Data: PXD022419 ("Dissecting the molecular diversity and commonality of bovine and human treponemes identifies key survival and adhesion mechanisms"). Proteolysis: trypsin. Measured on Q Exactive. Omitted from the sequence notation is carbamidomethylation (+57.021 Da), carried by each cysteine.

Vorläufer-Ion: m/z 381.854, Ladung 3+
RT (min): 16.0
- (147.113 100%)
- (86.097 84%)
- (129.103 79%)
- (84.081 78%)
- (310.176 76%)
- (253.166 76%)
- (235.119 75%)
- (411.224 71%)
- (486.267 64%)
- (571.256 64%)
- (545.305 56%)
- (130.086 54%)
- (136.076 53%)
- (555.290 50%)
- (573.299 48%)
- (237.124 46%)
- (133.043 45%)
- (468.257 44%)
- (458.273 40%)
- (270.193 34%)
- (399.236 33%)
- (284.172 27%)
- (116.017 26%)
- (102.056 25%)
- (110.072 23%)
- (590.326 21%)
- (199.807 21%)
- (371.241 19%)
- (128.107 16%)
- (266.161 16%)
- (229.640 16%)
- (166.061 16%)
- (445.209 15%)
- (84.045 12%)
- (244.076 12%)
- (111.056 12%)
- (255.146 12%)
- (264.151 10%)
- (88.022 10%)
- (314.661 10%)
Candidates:
  LRESSCTYK | 0.99
Chemical formula: C47H78N14O17S; Bond coverage: 7 of 8; From protein: Large ribosomal subunit protein uL10 (rplJ, A0A0B7GYU5); Location: 49-57; Precursor neutral mass: 1142.540 Da; Order taken from the database: L1-R2
What each peak is: 84.05 E-H2O immonium, 84.08 K-NH3 immonium, 86.10 L/I immonium, 102.06 E immonium, 129.10 y(1)-H2O+, 130.09 y(1)-NH3+, 133.04 C(cam) immonium, 136.08 Y immonium, 147.11 y(1)+, 253.17 b(2)-NH3+, 270.19 b(2)+, 310.18 y(2)+, 371.24 a(3)+, 399.24 b(3)+, 411.22 y(3)+, 458.27 a(4)+, 468.26 b(4)-H2O+, 486.27 b(4)+, 545.31 a(5)+, 555.29 b(5)-H2O+, 571.26 y(4)+, 573.30 b(5)+